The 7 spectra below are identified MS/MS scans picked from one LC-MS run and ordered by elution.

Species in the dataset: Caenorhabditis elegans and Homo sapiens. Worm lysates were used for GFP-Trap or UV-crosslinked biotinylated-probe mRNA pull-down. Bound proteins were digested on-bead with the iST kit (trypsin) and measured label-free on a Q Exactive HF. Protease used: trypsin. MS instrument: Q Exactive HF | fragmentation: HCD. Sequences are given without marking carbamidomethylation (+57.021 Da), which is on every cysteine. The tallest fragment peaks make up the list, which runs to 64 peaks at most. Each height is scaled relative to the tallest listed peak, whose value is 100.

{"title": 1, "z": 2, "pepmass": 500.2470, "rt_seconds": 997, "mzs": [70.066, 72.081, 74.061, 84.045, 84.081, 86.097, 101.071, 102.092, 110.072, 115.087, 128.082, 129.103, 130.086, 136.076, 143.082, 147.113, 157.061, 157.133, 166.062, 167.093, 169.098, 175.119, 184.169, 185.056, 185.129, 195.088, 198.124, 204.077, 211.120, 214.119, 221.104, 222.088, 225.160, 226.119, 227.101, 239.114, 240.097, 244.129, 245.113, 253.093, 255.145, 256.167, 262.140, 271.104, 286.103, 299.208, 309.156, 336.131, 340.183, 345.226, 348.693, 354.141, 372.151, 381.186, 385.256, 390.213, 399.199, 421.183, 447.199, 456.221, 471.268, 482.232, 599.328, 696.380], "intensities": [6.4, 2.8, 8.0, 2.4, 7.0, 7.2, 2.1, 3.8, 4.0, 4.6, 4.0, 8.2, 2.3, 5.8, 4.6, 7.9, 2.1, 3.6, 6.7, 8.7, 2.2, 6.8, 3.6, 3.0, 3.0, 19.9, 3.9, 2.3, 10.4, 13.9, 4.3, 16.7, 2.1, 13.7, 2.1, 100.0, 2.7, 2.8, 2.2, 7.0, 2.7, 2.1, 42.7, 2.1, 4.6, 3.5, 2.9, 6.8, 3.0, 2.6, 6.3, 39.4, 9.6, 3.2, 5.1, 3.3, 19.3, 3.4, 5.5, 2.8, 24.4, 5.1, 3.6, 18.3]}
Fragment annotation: y1 +R (175.119), y4 +PQA (471.268), y5 +Q (599.328), y6 +P (696.380), y6++ (348.693), y6-NH3++ (340.183), y7-H2O++ (390.213), b2-H2O (185.056), b3-H2O (286.103), immonium P (70.066), immonium T (74.061), immonium Q-NH3 (84.045), immonium Q (101.071)
Candidate peptides:
#1 DSTPQPQAR, 0.90
PTMs: none
Theoretical neutral mass: 998.4781 Da
Matched intensity: 17%
Observed mass: 998.479 Da

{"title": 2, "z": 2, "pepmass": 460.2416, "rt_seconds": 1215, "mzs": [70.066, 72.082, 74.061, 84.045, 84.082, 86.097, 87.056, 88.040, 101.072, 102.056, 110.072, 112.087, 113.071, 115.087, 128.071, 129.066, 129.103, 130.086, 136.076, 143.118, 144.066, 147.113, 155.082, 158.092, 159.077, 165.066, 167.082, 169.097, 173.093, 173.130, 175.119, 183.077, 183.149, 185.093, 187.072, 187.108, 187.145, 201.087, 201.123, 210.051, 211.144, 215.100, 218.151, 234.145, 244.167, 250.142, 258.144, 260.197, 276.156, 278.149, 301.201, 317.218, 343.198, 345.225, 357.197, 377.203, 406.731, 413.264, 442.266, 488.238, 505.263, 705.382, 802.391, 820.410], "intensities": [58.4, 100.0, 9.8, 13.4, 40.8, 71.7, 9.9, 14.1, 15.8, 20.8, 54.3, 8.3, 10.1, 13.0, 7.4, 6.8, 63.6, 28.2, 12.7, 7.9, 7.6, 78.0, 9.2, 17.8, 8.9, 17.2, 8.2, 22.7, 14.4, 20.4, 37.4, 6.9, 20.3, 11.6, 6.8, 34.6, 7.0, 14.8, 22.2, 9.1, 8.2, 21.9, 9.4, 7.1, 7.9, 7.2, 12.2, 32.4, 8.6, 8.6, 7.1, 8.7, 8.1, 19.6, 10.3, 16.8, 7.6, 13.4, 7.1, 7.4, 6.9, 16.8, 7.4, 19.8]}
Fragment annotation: y1 +K (147.113), y2 +E (276.156), y3 +T (377.203), y4 +Q (505.263), y6 +SL (705.382), y7 +D (820.410), b2 +VD (215.100), y1-H2O (129.103), y1-NH3 (130.086), y2-H2O (258.144), y4-NH3 (488.238), y7-H2O (802.391), a2 (187.108), int LQT (343.198), immonium V (72.082), immonium T (74.061), immonium E-H2O (84.045), immonium K-NH3 (84.082), immonium L/I (86.097), immonium D (88.040), immonium Q (101.072), immonium E (102.056)
Candidate peptides:
#1 VDSLQTEK, 0.99
PTMs: none
Theoretical neutral mass: 918.4658 Da
Matched intensity: 50%
Observed mass: 918.469 Da

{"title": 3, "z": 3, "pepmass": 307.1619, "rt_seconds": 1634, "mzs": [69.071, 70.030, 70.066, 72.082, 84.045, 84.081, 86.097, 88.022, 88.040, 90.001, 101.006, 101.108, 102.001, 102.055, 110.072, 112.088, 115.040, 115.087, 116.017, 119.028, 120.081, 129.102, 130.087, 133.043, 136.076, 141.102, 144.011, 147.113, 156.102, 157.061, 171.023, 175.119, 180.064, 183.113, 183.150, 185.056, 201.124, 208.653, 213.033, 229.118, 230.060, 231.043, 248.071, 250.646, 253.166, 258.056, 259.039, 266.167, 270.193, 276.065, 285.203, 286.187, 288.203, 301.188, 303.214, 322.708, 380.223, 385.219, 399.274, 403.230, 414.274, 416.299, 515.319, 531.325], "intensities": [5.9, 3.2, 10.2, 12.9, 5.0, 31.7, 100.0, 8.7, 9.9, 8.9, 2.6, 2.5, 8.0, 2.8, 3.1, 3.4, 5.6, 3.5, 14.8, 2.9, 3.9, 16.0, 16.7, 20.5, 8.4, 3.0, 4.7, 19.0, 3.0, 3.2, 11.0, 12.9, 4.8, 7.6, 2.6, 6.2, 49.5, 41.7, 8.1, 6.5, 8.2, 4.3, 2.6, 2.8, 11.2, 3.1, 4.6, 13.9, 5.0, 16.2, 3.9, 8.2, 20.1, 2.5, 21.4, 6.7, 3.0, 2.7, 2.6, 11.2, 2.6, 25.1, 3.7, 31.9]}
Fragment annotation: y1 +K (147.113), y2 +R (303.214), y3 +I (416.299), y3++ (208.653), y4 +D (531.325), y4++ (266.167), y5++ +I (322.708), y6++ +D (380.223), b2 +CD (276.065), y1-H2O (129.102), y1-NH3 (130.087), y2-H2O (285.203), y2-NH3 (286.187), y3-NH3 (399.274), b2-H2O (258.056), a1 (133.043), a2 (248.071), int DI-CO (201.124), int DI (229.118), int IR (270.193), int DIR (385.219), immonium K-NH3 (84.081), immonium L/I (86.097), immonium D (88.040), immonium K (101.108), immonium R-NH3 (112.088)
Candidate peptides:
#1 CDIDIRK, 0.99
PTMs: only the fixed ones
Theoretical neutral mass: 918.4593 Da
Matched intensity: 65%
Observed mass: 918.464 Da

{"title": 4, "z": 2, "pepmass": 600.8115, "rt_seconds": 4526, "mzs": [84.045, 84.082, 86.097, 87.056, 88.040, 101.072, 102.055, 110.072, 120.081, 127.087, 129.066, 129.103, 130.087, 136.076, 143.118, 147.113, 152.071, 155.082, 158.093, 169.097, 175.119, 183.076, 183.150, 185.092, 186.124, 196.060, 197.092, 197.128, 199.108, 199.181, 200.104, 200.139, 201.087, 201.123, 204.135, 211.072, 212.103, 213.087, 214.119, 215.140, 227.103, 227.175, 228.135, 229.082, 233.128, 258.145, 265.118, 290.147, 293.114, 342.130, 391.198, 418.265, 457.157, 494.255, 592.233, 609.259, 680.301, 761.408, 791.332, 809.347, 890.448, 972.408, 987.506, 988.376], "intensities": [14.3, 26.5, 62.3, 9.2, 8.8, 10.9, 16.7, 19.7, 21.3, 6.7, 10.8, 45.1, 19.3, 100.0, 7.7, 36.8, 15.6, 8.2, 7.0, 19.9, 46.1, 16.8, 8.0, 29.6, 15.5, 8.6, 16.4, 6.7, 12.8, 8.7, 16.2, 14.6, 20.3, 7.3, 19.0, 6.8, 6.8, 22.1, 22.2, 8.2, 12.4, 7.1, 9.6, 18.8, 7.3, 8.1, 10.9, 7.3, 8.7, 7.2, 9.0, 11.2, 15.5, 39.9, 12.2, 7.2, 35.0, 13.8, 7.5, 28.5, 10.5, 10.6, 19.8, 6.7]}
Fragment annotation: y1 +K (147.113), y2 +G (204.135), y4 +TL (418.265), y7 +DDI (761.408), y8 +E (890.448), y9 +P (987.506), y9++ (494.255), b2 +VN (214.119), y1-H2O (129.103), y1-NH3 (130.087), b2-NH3 (197.092), a2 (186.124), int PED (342.130), int PEDD (457.157), immonium E-H2O (84.045), immonium K-NH3 (84.082), immonium L/I (86.097), immonium N (87.056), immonium D (88.040), immonium E (102.055)
Candidate peptides:
#1 VNPEDDITLGK, 0.99
PTMs: none
Theoretical neutral mass: 1199.6034 Da
Matched intensity: 39%
Observed mass: 1199.608 Da

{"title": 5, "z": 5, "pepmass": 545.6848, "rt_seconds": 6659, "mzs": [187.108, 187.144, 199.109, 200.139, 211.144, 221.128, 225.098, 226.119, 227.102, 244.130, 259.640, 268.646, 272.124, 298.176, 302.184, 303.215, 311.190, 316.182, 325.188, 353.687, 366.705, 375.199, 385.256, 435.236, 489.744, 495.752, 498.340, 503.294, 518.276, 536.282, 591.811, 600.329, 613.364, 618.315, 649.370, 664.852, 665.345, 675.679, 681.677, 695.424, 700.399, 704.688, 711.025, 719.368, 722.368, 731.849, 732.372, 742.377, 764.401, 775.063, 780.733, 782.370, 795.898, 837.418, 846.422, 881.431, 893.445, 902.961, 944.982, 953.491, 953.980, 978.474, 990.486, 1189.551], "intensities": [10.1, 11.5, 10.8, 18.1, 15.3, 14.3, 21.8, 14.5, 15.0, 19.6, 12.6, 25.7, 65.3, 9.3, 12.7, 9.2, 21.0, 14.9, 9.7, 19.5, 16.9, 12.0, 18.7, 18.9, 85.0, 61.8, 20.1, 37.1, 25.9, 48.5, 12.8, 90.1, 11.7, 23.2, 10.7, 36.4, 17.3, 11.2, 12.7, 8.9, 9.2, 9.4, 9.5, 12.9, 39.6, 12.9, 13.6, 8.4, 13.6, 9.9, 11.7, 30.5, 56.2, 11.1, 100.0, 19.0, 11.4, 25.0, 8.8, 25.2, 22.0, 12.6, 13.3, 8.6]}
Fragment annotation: y2 +RK (303.215), y4 +AE (503.294), y5 +D (618.315), y6 +T (719.368), y10++ (600.329), y11++ +E (664.852), y12++ +D (722.368), y13++ +F (795.898), y14++ +T (846.422), y15++ +I (902.961), y16++ +T (953.491), y17+++ +H (681.677), y20+++ +PLS (780.733), b3 +GDV (272.124), b17++ (953.980), y10-NH3++ (591.811), y14-H2O++ (837.418), b16-NH3++ (881.431), b17-H2O++ (944.982), a3 (244.130), int EP-CO (199.109), int LP (211.144), int SH (225.098), int EP (227.102), int PLS (298.176), int PLSH (435.236), int PLSHT (536.282), int PLSHTI (649.370)
Candidate peptides:
#1 GDVLPLSHTITFDEPRQVTDAERK, 0.99
PTMs: none
Theoretical neutral mass: 2723.3879 Da
Matched intensity: 55%
Observed mass: 2723.388 Da

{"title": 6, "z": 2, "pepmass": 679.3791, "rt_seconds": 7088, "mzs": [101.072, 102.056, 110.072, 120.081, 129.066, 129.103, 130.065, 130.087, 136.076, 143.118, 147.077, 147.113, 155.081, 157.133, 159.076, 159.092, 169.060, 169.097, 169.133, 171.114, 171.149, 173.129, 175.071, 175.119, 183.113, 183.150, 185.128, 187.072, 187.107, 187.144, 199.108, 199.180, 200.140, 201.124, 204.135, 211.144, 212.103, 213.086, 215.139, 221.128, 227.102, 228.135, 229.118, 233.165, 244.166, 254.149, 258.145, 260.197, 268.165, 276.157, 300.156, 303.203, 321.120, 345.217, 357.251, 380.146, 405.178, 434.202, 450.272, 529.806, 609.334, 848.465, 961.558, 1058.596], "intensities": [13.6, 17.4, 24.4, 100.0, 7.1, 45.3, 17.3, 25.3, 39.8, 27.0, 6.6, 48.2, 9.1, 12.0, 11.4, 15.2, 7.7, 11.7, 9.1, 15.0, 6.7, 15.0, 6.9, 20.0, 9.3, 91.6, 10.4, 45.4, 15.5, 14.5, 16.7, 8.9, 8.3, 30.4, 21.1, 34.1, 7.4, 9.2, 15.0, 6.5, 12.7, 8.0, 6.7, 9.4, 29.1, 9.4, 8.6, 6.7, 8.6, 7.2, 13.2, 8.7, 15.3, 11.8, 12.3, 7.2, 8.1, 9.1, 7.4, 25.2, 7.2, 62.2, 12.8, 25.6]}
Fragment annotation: y1 +K (147.113), y2 +G (204.135), y3 +V (303.203), y4 +F (450.272), y9 (848.465), y11 +PI (1058.596), y11++ (529.806), b2 +EG (187.072), b3 +I (300.156), y1-H2O (129.103), y1-NH3 (130.087), y2-NH3 (187.107), b2-H2O (169.060), a1 (102.056), a2 (159.076), int IGG (228.135), int GIP (268.165), immonium Q (101.072), immonium F (120.081)
Candidate peptides:
#1 EGIPIGGGVQFVGK, 0.99
PTMs: none
Theoretical neutral mass: 1356.7402 Da
Matched intensity: 43%
Observed mass: 1356.744 Da

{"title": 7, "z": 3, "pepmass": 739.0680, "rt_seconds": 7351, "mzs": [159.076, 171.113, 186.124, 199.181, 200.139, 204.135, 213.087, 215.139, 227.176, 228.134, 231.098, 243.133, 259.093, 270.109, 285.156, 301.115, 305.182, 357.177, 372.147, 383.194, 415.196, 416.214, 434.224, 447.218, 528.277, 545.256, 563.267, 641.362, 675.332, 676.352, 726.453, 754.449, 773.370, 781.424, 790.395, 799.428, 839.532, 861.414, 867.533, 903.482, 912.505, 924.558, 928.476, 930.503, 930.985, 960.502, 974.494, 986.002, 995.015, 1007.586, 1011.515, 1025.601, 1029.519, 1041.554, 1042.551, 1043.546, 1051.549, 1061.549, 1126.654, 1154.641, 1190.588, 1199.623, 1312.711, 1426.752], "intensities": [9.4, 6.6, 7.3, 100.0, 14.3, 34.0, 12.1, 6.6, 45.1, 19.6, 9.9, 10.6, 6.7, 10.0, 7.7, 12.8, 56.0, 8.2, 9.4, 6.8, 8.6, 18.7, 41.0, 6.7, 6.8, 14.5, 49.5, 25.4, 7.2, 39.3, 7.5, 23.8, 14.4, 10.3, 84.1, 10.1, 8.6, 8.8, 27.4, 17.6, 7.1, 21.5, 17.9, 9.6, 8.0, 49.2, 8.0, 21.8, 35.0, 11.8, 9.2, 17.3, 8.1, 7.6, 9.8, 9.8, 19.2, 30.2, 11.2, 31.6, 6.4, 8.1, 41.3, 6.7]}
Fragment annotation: y2 +GK (204.135), y3 +T (305.182), y4 +E (434.224), y5 +E (563.267), y6 +L (676.352), y7 +N (790.395), y8 +I (903.482), y9 +G (960.502), y10 +T (1061.549), y11 +E (1190.588), y18++ (995.015), y19++ +L (1051.549), b2 +IL (227.176), b5 +EER (641.362), b6 +I (754.449), b7 +L (867.533), b8 +G (924.558), b9 +T (1025.601), b10 +E (1154.641), b12 +TG (1312.711), y2-H2O (186.124), y4-H2O (416.214), y5-H2O (545.256), y7-NH3 (773.370), y10-H2O (1043.546), y18-H2O++ (986.002), y19-H2O++ (1042.551), b9-H2O (1007.586), a2 (199.181), a6 (726.453), a7 (839.532), a10 (1126.654), int GT (159.076), int LG (171.113), int IN-CO (200.139), int TE-H2O (213.087), int LE-CO (215.139), int IN (228.134), int TE (231.098), int LE (243.133), int EE (259.093), int GIN (285.156), int NLE (357.177), int EER (415.196), int LEER (528.277)
Candidate peptides:
#1 ILEERILGTETGINLEETGK, 0.99
PTMs: none
Theoretical neutral mass: 2214.1743 Da
Matched intensity: 86%
Observed mass: 2214.182 Da